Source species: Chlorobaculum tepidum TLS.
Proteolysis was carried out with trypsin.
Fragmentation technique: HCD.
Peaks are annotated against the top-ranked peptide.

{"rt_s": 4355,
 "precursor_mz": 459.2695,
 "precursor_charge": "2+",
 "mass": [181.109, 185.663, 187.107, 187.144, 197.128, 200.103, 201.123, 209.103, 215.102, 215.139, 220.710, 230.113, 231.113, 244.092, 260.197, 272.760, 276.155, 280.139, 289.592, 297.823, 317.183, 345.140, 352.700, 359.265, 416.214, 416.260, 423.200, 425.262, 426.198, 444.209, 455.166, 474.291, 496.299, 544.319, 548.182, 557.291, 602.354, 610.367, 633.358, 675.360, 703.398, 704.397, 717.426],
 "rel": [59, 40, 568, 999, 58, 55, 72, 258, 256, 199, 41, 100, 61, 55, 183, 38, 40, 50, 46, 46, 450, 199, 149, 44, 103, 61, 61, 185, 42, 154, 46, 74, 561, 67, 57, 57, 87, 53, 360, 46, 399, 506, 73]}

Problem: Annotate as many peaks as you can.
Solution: [(187.144, "a2"), (197.128, "b2-H2O"), (215.139, "b2"), (260.197, "y2"), (345.140, "int. TQD"), (359.265, "y3"), (444.209, "int. TQDV"), (474.291, "y4"), (602.354, "y5"), (703.398, "y6")]

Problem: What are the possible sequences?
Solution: TLTQDVIK 99%

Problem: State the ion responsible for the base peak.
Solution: The identity of the m/z 187.144 peak is a2: the first 2 residues (TL), charge 1+, minus CO.

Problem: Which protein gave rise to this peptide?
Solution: DsrK protein (dsrK, Q8KAC0), residues 156 to 163.

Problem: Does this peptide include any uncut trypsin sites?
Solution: None.

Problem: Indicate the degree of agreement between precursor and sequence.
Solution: The error is +1.6 ppm, given a calculated m/z of 459.2687.